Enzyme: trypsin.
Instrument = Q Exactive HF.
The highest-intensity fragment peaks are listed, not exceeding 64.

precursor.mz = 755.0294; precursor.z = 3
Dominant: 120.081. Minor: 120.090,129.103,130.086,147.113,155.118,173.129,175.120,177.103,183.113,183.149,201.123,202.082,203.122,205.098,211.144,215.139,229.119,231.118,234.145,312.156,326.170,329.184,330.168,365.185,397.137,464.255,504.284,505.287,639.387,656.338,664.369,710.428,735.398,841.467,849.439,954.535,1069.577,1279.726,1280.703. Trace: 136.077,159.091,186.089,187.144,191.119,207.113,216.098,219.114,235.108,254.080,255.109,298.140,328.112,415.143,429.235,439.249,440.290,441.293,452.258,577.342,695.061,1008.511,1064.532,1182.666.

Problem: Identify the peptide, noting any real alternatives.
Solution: {"LDTVMSNSFGFGGTNASLVMSK": 0.99}

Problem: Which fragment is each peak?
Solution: Imm-F (120.081); y1-H2O (129.103); y1-NH3 (130.086); y1 (147.113); int FG-CO (177.103); int NA (186.089); a2 (201.123); int SN (202.082); int FG (205.098); int SF-CO (207.113); int TN (216.098); b2 (229.119); y2 (234.145); int SF (235.108); b3-H2O (312.156); b3 (330.168); y3 (365.185); b4 (429.235); y4 (464.255); y5 (577.342); y6 (664.369); y7 (735.398); y8 (849.439); y11 (1064.532)
Probable second peptide in the scan: VMPLDIMATHLLR (2+, m/z 755.42): y1 (175.120); b2 (231.118); y6 (710.428); y7 (841.467); y9 (1069.577); y10 (1182.666); y11 (1279.726)